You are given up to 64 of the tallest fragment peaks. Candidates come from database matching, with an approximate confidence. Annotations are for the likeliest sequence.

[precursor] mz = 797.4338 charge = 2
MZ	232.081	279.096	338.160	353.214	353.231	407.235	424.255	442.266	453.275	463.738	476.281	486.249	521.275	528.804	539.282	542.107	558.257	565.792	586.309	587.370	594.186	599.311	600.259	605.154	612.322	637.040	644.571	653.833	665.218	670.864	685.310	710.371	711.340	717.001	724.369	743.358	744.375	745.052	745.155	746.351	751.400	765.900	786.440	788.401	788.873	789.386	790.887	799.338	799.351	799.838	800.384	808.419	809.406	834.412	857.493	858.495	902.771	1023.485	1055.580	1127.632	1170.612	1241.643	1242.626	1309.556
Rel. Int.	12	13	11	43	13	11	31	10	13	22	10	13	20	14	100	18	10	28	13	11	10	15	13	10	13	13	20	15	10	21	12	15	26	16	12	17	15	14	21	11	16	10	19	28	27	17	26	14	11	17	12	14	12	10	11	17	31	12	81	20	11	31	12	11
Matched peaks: y4+ (476.28); y7+ +PNV (786.44); y8+ +A (857.49); y10+ +PT (1055.58); y11+ +D (1170.61); y12+ +A (1241.64); y13++ +V (670.86); b4+ (353.21); b5+ +A (424.26); b6+ +D (539.28); b9+ +PTA (808.42); y12-H2O++ (612.32); b6-H2O+ (521.28)
Hits: {"GPVVADPTAPNVTVTR": "strong"}
Molecular formula: C69H116N20O23
Matched intensity: 34%
Bonds covered: 7 of 15
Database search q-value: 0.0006
Cleavage: one end was not made by the enzyme

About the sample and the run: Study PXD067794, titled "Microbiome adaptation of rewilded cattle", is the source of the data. Sample organism: Bos taurus. Protease for the digest: trypsin. Instrument used: timsTOF Pro.